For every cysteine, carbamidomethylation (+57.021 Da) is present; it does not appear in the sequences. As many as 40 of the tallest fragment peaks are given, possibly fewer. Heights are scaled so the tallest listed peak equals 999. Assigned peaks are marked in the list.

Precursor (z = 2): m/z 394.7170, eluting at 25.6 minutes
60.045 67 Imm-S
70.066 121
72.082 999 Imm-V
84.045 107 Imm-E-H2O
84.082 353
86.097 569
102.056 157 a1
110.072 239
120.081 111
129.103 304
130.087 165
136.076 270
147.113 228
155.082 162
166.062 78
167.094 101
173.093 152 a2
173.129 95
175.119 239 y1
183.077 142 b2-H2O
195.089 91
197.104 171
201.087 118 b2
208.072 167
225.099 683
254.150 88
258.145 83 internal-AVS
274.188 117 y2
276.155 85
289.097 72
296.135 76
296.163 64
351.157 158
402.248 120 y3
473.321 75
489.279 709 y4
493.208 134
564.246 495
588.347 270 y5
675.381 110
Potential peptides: {"EAVSQVR": "almost certain, 99%"}
Error: +0.8 ppm; Explained intensity: 38%; Bond coverage: 5 of 6; Species: Mus musculus; Residues the ladder does not order: E1-A2

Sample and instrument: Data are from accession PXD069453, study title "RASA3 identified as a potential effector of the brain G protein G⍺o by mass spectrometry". The sample is from Mus musculus. Recorded for this sample: material: whole brain lysate immunoprecipitate; treatment: anti-Gαo IP, GDP; dose: 100 µM nucleotide; extract: gel plug in-gel tryptic digest. The sample was digested using trypsin. MS instrument: Q Exactive Plus.